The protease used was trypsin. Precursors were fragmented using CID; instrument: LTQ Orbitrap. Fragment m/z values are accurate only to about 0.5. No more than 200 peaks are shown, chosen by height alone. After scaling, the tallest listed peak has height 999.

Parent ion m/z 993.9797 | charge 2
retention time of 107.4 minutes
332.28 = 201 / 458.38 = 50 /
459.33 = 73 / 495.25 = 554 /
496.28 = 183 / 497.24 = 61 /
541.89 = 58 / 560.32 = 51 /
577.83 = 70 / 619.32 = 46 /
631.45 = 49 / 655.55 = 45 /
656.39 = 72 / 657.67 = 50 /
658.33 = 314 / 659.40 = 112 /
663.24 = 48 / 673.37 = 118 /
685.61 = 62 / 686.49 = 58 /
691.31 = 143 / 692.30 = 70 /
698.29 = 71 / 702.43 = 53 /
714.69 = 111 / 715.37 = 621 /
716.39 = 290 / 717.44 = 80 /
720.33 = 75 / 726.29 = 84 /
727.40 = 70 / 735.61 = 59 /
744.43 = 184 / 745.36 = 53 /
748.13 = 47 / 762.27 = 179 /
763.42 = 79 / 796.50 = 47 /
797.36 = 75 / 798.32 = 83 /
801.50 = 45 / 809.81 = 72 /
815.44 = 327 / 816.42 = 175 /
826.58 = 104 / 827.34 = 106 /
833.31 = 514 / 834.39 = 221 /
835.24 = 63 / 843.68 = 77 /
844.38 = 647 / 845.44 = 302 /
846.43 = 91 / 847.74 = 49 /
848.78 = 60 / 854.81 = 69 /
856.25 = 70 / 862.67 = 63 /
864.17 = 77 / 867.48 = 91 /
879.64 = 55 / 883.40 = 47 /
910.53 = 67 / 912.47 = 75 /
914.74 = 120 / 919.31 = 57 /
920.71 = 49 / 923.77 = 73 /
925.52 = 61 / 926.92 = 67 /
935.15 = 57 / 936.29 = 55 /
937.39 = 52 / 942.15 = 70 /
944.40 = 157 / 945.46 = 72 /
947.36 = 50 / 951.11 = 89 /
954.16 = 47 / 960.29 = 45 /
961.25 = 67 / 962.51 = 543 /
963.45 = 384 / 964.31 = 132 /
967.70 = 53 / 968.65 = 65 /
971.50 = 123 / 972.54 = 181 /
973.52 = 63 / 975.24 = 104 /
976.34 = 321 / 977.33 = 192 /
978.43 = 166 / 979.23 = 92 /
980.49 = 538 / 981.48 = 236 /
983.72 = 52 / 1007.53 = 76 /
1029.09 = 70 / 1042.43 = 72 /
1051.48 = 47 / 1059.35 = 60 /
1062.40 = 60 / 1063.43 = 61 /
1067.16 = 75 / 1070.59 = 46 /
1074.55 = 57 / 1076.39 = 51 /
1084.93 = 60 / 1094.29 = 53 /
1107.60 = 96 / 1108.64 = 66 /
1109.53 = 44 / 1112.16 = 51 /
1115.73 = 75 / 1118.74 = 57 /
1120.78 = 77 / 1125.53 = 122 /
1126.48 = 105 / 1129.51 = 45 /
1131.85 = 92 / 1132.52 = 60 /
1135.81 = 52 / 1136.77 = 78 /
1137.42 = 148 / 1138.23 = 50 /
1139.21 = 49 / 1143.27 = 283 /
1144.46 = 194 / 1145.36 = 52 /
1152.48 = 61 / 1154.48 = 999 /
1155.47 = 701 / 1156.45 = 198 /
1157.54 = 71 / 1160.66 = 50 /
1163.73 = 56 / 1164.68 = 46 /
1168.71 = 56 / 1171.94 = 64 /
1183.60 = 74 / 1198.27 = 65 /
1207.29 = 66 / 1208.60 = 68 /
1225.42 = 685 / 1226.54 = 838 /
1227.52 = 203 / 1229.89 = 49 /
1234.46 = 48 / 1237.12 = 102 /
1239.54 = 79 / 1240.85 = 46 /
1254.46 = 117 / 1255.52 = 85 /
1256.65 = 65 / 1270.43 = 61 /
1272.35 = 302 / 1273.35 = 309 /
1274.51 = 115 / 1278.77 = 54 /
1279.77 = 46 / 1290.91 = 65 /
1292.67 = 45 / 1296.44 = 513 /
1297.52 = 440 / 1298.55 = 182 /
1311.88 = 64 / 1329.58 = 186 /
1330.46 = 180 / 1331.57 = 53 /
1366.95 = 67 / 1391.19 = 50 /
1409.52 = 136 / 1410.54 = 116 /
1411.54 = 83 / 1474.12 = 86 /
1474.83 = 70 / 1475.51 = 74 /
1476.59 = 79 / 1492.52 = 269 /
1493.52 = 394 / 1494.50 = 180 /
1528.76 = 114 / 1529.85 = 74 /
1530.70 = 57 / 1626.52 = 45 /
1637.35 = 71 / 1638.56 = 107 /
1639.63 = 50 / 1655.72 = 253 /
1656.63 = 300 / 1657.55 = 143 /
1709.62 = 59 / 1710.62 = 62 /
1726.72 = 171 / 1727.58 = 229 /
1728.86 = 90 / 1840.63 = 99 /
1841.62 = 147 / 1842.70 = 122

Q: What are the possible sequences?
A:
- LFTSEIAAFYEGYYANK	almost certain, 99%

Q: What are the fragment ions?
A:
332.28 y(3)
495.25 y(4)
496.28 y(4) iso1
560.32 b(5)-18
658.33 y(5)
659.40 y(5) iso1
663.24 a(6)
673.37 b(6)-18
691.31 b(6)
692.30 b(6) iso1
698.29 y(6)-17
715.37 y(6)
716.39 y(6) iso1
744.43 b(7)-18
745.36 b(7)-18 iso1
762.27 b(7)
763.42 b(7) iso1
815.44 b(8)-18
816.42 b(8)-18 iso1
827.34 y(7)-17
833.31 b(8)
834.39 b(8) iso1
844.38 y(7)
845.44 y(7) iso1
962.51 b(9)-18
963.45 b(9)-18 iso1
980.49 b(9)
981.48 b(9) iso1
1007.53 y(8)
1125.53 b(10)-18
1126.48 b(10)-18 iso1
1137.42 y(9)-17
1138.23 y(9)-17 iso1
1154.48 y(9)
1155.47 y(9) iso1
1225.42 y(10)
1254.46 b(11)-18
1255.52 b(11)-18 iso1
1272.35 b(11)
1296.44 y(11)
1297.52 y(11) iso1
1329.58 b(12)
1330.46 b(12) iso1
1409.52 y(12)
1410.54 y(12) iso1
1492.52 b(13)
1655.72 b(14)
1656.63 b(14) iso1
1726.72 y(15) or b(15)
1840.63 b(16)